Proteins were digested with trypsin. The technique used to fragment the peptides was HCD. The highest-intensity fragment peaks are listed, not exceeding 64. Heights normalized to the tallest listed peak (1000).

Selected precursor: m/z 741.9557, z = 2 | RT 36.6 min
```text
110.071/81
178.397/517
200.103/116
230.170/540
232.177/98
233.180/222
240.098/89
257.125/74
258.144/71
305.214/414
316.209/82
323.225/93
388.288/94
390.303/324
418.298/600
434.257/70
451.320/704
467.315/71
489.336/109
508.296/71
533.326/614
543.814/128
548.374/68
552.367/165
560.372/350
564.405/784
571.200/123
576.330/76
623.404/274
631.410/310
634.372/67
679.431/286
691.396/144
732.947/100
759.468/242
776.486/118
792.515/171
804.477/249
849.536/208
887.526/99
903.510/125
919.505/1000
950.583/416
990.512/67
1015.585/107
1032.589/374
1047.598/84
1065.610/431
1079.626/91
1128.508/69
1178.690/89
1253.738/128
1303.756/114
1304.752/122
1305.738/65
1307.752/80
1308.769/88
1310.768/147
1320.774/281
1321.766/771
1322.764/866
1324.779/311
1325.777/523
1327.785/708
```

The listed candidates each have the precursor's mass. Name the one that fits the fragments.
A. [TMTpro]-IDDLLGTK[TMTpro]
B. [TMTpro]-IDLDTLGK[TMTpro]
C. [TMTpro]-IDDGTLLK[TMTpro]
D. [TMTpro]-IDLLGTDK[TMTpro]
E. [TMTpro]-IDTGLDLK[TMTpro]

Answer E: [TMTpro]-IDTGLDLK[TMTpro]. Count the b and y ions that match: 7 for A, 6 for B, 8 for C, 6 for D and 14 for E.

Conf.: confident
Annotation: 451.320 (y1); 564.405 (y2); 679.431 (y3); 792.515 (y4); 849.536 (y5); 950.583 (y6); 1065.610 (y7); 418.298 (b1); 533.326 (b2); 634.372 (b3); 691.396 (b4); 804.477 (b5); 919.505 (b6); 1032.589 (b7); 1047.598 (y7-18); 390.303 (a1); 776.486 (a5); 732.947 (precursor-18^2); 305.214 (cleaved tag)